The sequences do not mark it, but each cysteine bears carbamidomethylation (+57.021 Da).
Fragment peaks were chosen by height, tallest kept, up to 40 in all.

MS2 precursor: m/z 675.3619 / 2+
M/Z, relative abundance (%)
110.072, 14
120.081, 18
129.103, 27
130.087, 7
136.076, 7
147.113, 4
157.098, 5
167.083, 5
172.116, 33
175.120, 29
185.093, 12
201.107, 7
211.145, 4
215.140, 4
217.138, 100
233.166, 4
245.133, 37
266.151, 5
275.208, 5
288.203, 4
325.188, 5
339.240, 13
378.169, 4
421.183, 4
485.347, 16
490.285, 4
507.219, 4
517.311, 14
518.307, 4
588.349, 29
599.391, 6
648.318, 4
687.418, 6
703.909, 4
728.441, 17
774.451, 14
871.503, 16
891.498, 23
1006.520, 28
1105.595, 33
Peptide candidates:
1) MIVDYENPLKK	0.99
Modified residues: none | Chemical formula: C61H100N14O18S | Mass error: +2.3 ppm | Protein: Nck-associated protein 1 (NCKAP1, Q9Y2A7) | Protein positions: 181-191 | Species: Homo sapiens | Neutral mass: 1348.709 Da | Order not shown by the fragments: M1-I2, P8-L9
Fragment ions: y(1) (147.113), y(2) (275.208), y(4) (485.347), y(5) (599.391), y(6) (728.441), y(7) (891.498), y(8) (1006.520), y(9) (1105.595), b(2) (245.133), y(1)-H2O (129.103), y(1)-NH3 (130.087), a(2) (217.138), int PL (211.145), int NPL (325.188), int PLK (339.240), int VDY (378.169), immonium Y (136.076)

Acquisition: Species sampled: Homo sapiens. Fragmentation = HCD.